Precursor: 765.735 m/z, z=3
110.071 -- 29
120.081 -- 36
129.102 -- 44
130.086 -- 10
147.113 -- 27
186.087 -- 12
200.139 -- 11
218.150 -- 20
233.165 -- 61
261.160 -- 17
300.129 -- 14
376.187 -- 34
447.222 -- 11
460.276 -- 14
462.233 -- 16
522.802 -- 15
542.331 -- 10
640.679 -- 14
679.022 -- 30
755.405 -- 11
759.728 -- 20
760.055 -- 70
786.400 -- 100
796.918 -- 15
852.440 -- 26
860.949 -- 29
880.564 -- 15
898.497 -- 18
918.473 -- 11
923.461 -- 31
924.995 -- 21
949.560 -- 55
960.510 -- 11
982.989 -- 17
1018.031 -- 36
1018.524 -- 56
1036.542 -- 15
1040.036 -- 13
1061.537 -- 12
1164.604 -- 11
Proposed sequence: FIDAKQDLSIQLHPNDELAK
Confidence: 0.90
Mods: none
Elemental formula: C102H163N27O33
Theoretical neutral mass: 2294.1907 Da
Explained intensity: 84%
Bond coverage: 14 of 19
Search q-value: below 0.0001
Precursor neutral mass: 2294.183 Da
Interpreted peaks: 147.113 = y1 | 218.150 = y2 | 460.276 = y4 | 786.400 = y7 | 923.461 = y8 | 462.233 = y8++ | 1036.542 = y9 | 1164.604 = y10 | 796.918 = y14++ | 924.995 = y16++ | 960.510 = y17++ | 640.679 = y17+++ | 1018.031 = y18++ | 679.022 = y18+++ | 261.160 = b2 | 376.187 = b3 | 447.222 = b4 | 1018.524 = b9 | 755.405 = b13++ | 860.949 = b15++ | 918.473 = b16++ | 982.989 = b17++ | 129.102 = y1-H2O | 130.086 = y1-NH3 | 200.139 = y2-H2O | 852.440 = b15-NH3++ | 233.165 = a2 | 759.728 = p-H2O+++ | 760.055 = p-NH3+++ | 110.071 = immonium H | 120.081 = immonium F

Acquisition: The study covers Cellulophaga lytica and Pseudosulfitobacter pseudonitzschiae. Conditions of this sample: material: cells from agar colonies; medium: RMAR agar (1.2% agar). Digest: trypsin. Fragmentation was carried out by HCD, with Orbitrap Exploris 480 as the instrument.